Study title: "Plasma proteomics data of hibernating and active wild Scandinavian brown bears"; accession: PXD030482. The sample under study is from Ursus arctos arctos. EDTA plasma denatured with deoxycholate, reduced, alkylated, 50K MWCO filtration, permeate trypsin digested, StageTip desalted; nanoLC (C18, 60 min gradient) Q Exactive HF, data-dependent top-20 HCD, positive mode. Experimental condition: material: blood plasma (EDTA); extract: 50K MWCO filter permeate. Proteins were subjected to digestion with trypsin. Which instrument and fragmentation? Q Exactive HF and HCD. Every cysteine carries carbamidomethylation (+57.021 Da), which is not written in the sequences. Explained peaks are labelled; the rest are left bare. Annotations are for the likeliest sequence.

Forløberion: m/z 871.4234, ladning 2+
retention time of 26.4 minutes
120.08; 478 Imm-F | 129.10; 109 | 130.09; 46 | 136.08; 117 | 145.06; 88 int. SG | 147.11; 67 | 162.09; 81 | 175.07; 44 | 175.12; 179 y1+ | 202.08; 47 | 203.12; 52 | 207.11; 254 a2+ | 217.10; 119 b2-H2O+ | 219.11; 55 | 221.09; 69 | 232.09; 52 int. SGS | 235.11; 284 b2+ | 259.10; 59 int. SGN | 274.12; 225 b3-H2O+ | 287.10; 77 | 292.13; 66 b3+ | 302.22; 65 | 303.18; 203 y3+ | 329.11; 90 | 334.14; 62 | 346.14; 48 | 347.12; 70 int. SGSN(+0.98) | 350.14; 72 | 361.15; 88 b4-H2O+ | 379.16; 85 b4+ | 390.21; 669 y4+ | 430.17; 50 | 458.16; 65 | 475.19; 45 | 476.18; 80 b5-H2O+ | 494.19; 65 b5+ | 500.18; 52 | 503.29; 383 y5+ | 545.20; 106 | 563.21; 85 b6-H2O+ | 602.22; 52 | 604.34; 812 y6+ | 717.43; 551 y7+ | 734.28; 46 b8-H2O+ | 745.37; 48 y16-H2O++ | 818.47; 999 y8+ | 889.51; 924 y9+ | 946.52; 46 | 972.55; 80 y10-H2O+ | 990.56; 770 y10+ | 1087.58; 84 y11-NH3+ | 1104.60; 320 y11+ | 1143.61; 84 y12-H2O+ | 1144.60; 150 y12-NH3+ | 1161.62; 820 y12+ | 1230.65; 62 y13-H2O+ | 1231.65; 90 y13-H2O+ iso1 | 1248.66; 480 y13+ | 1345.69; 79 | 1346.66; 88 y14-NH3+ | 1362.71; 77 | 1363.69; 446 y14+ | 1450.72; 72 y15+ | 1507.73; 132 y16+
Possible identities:
1. FSGSN(+0.98)SGNTATLTISGAR 0.99
Mass error: +2.5 ppm | Matched intensity: 86% | Cleavages seen: 15 of 17 | Neutral mass: 1740.832 Da